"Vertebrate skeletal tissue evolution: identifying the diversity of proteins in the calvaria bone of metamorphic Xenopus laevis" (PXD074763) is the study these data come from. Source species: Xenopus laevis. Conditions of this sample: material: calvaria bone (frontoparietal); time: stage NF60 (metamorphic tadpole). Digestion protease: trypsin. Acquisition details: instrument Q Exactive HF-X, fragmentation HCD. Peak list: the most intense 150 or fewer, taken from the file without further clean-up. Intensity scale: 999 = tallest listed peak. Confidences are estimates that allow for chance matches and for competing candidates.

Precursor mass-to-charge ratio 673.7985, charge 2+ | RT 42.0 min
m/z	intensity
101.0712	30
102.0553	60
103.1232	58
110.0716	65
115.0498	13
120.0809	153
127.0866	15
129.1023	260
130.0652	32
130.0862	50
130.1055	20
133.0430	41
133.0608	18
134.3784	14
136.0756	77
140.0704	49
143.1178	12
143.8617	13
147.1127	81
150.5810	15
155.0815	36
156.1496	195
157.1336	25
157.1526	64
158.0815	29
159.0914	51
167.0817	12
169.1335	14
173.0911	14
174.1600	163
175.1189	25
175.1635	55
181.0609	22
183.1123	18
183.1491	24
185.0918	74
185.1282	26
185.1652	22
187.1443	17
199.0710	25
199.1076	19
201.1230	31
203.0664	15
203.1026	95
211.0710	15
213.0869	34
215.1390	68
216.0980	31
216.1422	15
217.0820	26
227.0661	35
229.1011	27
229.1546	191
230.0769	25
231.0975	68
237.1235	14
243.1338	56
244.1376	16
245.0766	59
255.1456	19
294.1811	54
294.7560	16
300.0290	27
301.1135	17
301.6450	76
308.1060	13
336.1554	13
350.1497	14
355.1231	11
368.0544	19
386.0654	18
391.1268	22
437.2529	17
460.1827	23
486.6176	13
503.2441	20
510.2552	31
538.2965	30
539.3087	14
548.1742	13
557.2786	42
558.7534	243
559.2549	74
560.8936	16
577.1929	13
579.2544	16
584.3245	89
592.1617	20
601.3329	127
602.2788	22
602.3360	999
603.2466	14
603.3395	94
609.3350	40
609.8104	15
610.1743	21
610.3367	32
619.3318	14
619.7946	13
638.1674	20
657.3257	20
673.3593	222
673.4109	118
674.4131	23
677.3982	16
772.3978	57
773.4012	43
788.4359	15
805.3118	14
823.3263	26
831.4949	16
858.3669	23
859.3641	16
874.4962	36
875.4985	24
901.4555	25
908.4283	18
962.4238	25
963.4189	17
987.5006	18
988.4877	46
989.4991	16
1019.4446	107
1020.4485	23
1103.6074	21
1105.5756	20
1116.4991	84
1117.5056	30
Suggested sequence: ETPGSW[Dioxidation]FSEFK
Assignment confidence: fairly high
Close rivals: -
Modified residues: dioxidation on W6; Calculated monoisotopic mass: 1345.5826 Da; Intensity explained: 26%; Precursor neutral mass: 1345.582 Da; Order not shown by the fragments: E1-T2, S5-W6, S8-E9
Peak identities: {"147.1127": "y1", "294.1811": "y2", "510.2552": "y4", "657.3257": "y5", "962.4238": "y7", "1019.4446": "y8", "1116.4991": "y9", "558.7534": "y9^2", "231.0975": "b2", "129.1023": "y1-18", "130.0862": "y1-17", "858.3669": "y6-17", "213.0869": "b2-18", "102.0553": "a1", "203.1026": "a2", "460.1827": "internal PGSW[Dioxidation]", "120.0809": "imm. F", "159.0914": "imm. W", "130.1055": "y1-18+i", "559.2549": "y9^2+i", "859.3641": "y6-17+i", "963.4189": "y7+i", "1020.4485": "y8+i", "1117.5056": "y9+i"}